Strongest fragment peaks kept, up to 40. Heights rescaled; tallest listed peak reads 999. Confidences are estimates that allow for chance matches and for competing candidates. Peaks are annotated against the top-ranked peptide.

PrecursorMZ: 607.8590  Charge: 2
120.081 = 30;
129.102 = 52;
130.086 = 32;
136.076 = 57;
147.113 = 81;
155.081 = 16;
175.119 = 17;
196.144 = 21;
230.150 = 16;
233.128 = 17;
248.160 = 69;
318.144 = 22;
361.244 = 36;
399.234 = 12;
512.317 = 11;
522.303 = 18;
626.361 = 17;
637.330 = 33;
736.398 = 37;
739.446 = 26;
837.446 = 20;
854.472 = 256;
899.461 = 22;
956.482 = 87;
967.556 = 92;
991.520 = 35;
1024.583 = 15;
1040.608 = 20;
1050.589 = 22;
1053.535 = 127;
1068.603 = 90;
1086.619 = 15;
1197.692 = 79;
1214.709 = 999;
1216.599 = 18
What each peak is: y(1)-H2O 129.102, y(1)-NH3 130.086, y(1) 147.113, y(2)-H2O 230.150, y(2) 248.160, y(3) 361.244, b(3) 399.234, b(4) 512.317, b(6) 626.361, b(7) 739.446, b(8)-NH3 837.446, b(8) 854.472, b(9) 967.556, a(10) 1040.608, b(10)-H2O 1050.589, b(10) 1068.603, parent 1214.709
Candidate: RLEIGGLDLTK (confident)
Modifications: none
Formula: C53H95N15O17
Monoisotopic mass: 1213.7030 Da
Cleavages seen: 7 of 10
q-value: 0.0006
Order not shown by the fragments: R1-E3

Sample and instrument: Organism: Nicotiana benthamiana. The sample: material: leaf nuclear fractions and isolated Cajal bodies; extract: fluorescence-activated sorted nuclei and particles, crosslink reversed; method: label-free, Orbitrap Exploris 480, top20 HCD; pooled peak list. Digestion: trypsin. Note that fragments of known charge are reported as if singly charged.